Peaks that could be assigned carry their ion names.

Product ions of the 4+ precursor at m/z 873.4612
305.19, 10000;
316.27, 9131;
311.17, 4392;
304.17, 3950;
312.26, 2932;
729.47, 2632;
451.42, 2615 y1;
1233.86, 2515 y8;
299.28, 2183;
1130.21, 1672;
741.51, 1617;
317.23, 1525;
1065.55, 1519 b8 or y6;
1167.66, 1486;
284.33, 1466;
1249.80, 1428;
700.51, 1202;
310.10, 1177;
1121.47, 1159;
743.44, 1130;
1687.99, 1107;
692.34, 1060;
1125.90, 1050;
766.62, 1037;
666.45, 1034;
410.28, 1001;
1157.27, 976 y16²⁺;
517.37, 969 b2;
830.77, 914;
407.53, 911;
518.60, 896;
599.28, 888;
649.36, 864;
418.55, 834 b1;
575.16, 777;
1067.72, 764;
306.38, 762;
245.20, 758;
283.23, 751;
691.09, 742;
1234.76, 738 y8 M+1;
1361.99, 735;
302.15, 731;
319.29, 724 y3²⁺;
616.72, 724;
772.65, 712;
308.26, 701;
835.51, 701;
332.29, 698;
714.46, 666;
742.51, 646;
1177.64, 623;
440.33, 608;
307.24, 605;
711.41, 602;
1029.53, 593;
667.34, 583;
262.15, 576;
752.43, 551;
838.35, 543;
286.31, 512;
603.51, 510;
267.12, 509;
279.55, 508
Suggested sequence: [+304.2054]-IVSSASTDLQDYTYYFVPAPW[+31.9898]LSVK[+304.2054]
How sure: speculative, 35%
Close rivals: something unlisted (fair, 65%)

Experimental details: Organism of origin: Rattus rattus. Recorded for this sample: material: INS-1E insulinoma cells; strain: INS-1E. Proteins were subjected to digestion with trypsin. Mass spectrometer: LTQ Orbitrap Velos. Fragmentation method: CID. Fragment m/z values are accurate only to about 0.5.